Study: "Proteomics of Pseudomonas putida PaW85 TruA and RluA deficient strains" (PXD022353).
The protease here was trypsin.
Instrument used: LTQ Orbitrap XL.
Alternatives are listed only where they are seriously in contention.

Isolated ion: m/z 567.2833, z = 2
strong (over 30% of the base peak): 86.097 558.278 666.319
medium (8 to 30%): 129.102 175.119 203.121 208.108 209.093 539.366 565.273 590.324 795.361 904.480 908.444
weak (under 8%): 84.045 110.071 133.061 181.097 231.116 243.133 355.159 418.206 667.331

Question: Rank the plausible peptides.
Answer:
  QPLETFNER - very strong, 99%

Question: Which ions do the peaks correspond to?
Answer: imm. E-H2O at 84.05, imm. L/I at 86.10, y1 at 175.12, b2-H2O at 208.11, b2-NH3 at 209.09, int. LE at 243.13, y3 at 418.21, precursor-H2O 2+ at 558.28, y4 at 565.27, y5 at 666.32, y6 at 795.36, y7 at 908.44

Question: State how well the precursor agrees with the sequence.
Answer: m/z (calc) = 567.2829; error = +0.7 ppm.

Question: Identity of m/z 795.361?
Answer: At m/z 795.361 the ion is y6, which denotes the last 6 residues (ETFNER), charge 1+.

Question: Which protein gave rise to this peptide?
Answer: Glycine--tRNA ligase beta subunit (glyS, Q88RR9), residues 335 to 343.